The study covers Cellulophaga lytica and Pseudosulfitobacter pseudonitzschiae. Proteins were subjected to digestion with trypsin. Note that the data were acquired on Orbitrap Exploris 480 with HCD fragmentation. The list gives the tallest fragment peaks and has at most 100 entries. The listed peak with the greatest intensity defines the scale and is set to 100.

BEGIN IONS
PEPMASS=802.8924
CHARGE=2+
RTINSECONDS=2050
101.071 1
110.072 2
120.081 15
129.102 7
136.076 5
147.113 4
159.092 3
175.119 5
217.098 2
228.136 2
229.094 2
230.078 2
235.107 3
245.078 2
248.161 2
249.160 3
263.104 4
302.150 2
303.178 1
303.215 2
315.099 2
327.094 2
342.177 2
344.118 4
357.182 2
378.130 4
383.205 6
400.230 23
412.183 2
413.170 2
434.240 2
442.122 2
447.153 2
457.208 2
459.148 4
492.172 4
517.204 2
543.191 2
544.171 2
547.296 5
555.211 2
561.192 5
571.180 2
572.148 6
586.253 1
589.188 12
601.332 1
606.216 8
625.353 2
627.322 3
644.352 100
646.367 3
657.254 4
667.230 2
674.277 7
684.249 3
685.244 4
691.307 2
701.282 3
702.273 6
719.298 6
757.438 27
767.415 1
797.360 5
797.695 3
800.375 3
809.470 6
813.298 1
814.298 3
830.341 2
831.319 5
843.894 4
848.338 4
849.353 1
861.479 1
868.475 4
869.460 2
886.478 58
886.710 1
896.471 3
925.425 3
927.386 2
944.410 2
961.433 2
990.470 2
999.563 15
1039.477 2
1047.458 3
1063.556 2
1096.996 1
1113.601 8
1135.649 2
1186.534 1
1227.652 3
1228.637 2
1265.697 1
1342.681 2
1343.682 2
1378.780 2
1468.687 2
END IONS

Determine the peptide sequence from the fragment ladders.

A neutral mass of 1603.770 Da follows from the precursor at m/z 802.8924 with charge 2+.

y ions read from the C-terminal end; the starting point is water plus a proton (19.018):
y1 175.119: +156.101 = R
y2 303.178: +128.059 = Q
y3 400.230: +97.052 = P
y4 547.296: +147.066 = F
y5 644.352: +97.056 = P
y6 757.438: +113.086 = L/I
y7 886.478: +129.040 = E
y8 999.563: +113.085 = L/I
y9 1113.601: +114.038 = N
y10 1227.652: +114.051 = N
y11 1342.681: +115.029 = D
Delta mass, final y ion to intact peptide (MH+): 262.10 = a gap consistent with D + F, or M + M

b series read N-terminus first; origin at a proton (1.007):
b2 263.104: +262.097 = a gap consistent with D + F, or M + M
b3 378.130: +115.026 = D
b4 492.172: +114.042 = N
b5 606.216: +114.044 = N
b6 719.298: +113.082 = L/I
b7 848.338: +129.040 = E
b8 961.433: +113.095 = L/I

Putting the steps together: (262.097 Da)DNNLELPFPQR. This is not a full sequence. Leu and Ile weigh the same, so both are written L.

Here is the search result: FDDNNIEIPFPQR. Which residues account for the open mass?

Gap 262.097 -> FD (262.095)
Peptide mass: 1603.763 Da (calculated).

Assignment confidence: 99%
Matched peaks:
101.071	immonium Q
120.081	immonium F
175.119	y1+
228.136	int NI
229.094	int NN
230.078	int DN
235.107	a2+
263.104	b2+
303.178	y2+
342.177	int NNI
344.118	int DNN
378.130	b3+
383.205	y3-NH3+
400.230	y3+
459.148	int DDNN
492.172	b4+
547.296	y4+
589.188	b5-NH3+
606.216	b5+
627.322	y5-NH3+
644.352	y5+
691.307	a6+
701.282	b6-H2O+
702.273	b6-NH3+
719.298	b6+
757.438	y6+
830.341	b7-H2O+
831.319	b7-NH3+
848.338	b7+
868.475	y7-H2O+
869.460	y7-NH3+
886.478	y7+
944.410	b8-NH3+
961.433	b8+
999.563	y8+
1113.601	y9+
1227.652	y10+
1342.681	y11+
1343.682	y11+ iso1